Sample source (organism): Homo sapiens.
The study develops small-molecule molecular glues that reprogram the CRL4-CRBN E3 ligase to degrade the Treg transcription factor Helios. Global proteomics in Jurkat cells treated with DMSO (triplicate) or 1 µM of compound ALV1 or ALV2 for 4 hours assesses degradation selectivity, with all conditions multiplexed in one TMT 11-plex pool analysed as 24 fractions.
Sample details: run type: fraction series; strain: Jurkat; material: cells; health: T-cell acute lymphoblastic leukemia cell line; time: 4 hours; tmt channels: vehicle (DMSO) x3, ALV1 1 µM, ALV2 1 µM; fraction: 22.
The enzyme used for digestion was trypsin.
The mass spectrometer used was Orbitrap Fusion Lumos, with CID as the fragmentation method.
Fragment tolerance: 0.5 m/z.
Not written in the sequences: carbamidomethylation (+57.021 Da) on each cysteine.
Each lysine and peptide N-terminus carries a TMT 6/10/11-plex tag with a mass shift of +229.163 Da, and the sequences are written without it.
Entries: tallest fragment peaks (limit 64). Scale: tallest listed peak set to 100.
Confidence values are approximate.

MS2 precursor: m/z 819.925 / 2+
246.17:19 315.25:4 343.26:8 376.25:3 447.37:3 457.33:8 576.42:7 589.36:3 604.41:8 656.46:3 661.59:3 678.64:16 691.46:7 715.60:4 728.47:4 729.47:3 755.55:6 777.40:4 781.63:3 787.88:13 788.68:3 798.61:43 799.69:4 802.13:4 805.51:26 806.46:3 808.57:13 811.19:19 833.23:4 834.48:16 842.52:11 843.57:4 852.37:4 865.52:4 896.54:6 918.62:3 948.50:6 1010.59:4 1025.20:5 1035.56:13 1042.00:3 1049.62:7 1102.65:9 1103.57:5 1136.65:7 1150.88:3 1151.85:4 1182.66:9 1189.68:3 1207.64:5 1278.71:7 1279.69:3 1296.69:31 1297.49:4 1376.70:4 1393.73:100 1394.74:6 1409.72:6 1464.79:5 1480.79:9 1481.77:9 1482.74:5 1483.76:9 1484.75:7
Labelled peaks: 246.17 [y2]; 834.48 [y8]; 948.50 [y9]; 1035.56 [y10]; 1182.66 [y11]; 1296.69 [y12]; 457.33 [b2]; 604.41 [b3]; 691.46 [b4]; 805.51 [b5]; 1049.62 [b7]; 1136.65 [b8]; 1207.64 [b9]; 1393.73 [b11]; 1464.79 [b12]; 1189.68 [b9-H2O]; 1376.70 [b11-NH3]; 315.25 [a1]; 576.42 [a3]; 777.40 [a5]; 343.26 [b1 or y3-H2O]; 811.19 [precursor-H2O++]; 806.46 [b5 iso1]; 1297.49 [y12 iso1]; 1394.74 [b11 iso1]
Putative IDs:
- INFSNPFSAADAR (99%)
Mods: only the fixed ones; Theoretical neutral mass: 1637.8365 Da; Matched intensity: 57%; Protein: Calcipressin-1 (RCAN1, P53805); Protein positions: 111-123; Observed mass: 1637.835 Da; Residues whose order the peaks leave open: P6-F7, A10-D11